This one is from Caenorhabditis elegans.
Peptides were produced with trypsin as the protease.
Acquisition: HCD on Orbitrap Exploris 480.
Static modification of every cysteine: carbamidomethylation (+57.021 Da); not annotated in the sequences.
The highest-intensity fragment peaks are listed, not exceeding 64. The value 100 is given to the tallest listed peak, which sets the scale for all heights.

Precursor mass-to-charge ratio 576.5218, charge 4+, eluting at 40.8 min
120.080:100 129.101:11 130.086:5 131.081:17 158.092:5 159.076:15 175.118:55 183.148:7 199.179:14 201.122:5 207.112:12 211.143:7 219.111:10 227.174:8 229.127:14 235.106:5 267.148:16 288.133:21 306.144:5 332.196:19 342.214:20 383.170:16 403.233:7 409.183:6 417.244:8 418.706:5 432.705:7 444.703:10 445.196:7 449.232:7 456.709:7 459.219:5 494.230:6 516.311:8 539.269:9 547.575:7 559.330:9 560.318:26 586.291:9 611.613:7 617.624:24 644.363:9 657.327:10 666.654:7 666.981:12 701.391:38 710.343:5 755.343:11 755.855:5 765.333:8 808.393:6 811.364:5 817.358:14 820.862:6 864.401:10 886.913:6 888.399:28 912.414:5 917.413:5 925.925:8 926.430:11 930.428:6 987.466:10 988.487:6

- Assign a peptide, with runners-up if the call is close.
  {"ASFFPIMHGNDVVACAHTGSGK": "99%"}

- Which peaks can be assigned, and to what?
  {"y5": 449.232, "y6 +H": 586.291, "y7 +A": 657.327, "y8 +C": 817.358, "y8(2+)": 409.183, "y9 +A": 888.399, "y9(2+)": 444.703, "y10 +V": 987.466, "y10(2+)": 494.230, "y15(2+)": 755.343, "y16(2+) +M": 820.862, "y16(3+)": 547.575, "y18(2+) +PI": 925.925, "y18(3+)": 617.624, "y19(3+) +F": 666.654, "b2 +AS": 159.076, "b3 +F": 306.144, "y1-H2O": 129.101, "y1-NH3": 130.086, "y18-NH3(2+)": 917.413, "b3-H2O": 288.133, "a2": 131.081, "int PI-CO": 183.148, "int SF-CO": 207.112, "int PI": 211.143, "int SF": 235.106, "immonium F": 120.080, "y18(2+) M+1": 926.430}

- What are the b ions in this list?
  b2 and b3.

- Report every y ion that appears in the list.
  y5, y6, y7, y8, y9, y10, y15, y16, y18 and y19.